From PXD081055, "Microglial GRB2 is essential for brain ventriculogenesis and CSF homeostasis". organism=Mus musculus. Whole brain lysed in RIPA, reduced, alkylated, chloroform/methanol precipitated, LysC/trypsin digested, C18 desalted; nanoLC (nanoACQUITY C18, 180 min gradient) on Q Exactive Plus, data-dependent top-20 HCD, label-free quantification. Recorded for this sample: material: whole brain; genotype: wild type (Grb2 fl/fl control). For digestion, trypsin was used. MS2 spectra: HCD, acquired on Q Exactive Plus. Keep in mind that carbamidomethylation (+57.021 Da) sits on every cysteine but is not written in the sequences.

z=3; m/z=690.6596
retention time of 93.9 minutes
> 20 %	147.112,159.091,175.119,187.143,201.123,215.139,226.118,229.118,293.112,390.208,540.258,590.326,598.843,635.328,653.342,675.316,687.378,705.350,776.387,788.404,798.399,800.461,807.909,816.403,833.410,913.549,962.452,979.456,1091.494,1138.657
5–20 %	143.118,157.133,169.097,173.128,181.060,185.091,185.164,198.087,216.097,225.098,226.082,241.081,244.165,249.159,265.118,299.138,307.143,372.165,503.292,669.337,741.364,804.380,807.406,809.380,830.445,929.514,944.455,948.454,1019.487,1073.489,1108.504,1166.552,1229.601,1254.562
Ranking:
1. HSFPALYYEEGADSLSQR (0.99)
Elemental formula: C92H132N24O31; Calculated mass: 2068.9490 Da; Error: +3.8 ppm; Matched intensity: 56%; Protein: Protein phosphatase 1 regulatory subunit 29 (Elfn2, Q68FM6); Taxon: Mus musculus; Observed mass: 2068.957 Da; Residues whose order the peaks leave open: H1-S2, P4-A5, S16-Q17
Identified fragments: 833.410 is y8, 816.403 is b7, 590.326 is y5, 653.342 is b6, 175.119 is y1, 962.452 is y9, 201.123 is int SL, 705.350 is y6, 1091.494 is y10, 390.208 is y3, 979.456 is b8, 293.112 is int YE, 635.328 is b6-H2O, 798.399 is b7-H2O, 776.387 is y7, 540.258 is b5, 788.404 is a7, 1073.489 is y10-H2O, 225.098 is b2, 372.165 is b3, 169.097 is int PA, 1254.562 is y11, 503.292 is y4, 265.118 is int YE-CO, 173.128 is int SL-CO, 216.097 is int SQ, 198.087 is int SQ-H2O, 1108.504 is b9